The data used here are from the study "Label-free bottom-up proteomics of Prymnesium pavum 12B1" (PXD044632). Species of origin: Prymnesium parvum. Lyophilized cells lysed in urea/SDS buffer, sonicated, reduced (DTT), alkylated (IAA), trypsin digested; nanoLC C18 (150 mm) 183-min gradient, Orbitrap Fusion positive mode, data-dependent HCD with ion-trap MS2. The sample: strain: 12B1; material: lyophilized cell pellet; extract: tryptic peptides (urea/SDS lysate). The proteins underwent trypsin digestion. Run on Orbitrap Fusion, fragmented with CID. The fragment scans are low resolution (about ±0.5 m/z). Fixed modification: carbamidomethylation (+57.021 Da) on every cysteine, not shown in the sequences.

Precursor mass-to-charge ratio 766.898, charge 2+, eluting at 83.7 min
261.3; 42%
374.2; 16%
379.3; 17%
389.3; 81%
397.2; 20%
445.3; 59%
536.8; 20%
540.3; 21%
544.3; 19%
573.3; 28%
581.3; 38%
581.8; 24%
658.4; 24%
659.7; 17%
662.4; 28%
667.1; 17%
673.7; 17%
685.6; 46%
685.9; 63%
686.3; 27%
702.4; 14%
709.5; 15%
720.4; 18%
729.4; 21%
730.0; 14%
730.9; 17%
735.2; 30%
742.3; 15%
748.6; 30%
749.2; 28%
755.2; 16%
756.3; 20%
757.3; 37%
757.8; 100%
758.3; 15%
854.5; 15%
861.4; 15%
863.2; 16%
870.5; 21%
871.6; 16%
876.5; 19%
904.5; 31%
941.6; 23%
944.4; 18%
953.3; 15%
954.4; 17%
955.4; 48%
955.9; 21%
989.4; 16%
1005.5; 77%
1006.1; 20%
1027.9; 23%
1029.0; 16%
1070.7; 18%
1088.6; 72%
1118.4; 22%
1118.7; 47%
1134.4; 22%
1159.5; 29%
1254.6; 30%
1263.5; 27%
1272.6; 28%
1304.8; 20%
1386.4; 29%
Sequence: VESVLEM(+15.99)ANVALNK
Conf.: firm, 99%
Modified residues: oxidation on M7 | Theoretical neutral mass: 1531.7916 Da | Intensity explained: 36% | Bond coverage: 10 of 13 | From protein: Serine hydroxymethyltransferase (AB1Y20_017475, A0AB34JP43) | Location: 388-401 | Order not shown by the fragments: V1-E2, S3-V4, N13-K14
Fragment assignments: 261.3 y(2) | 374.2 y(3) | 397.2 b(4)-H2O | 445.3 y(4) | 544.3 y(5) | 658.4 y(6) | 729.4 y(7) | 757.8 precursor-H2O++ | 876.5 y(8) | 989.4 b(9) | 1005.5 y(9) | 1088.6 b(10) | 1118.7 y(10) | 1159.5 b(11) | 1254.6 b(12)-H2O | 1272.6 b(12) | 1304.8 y(12)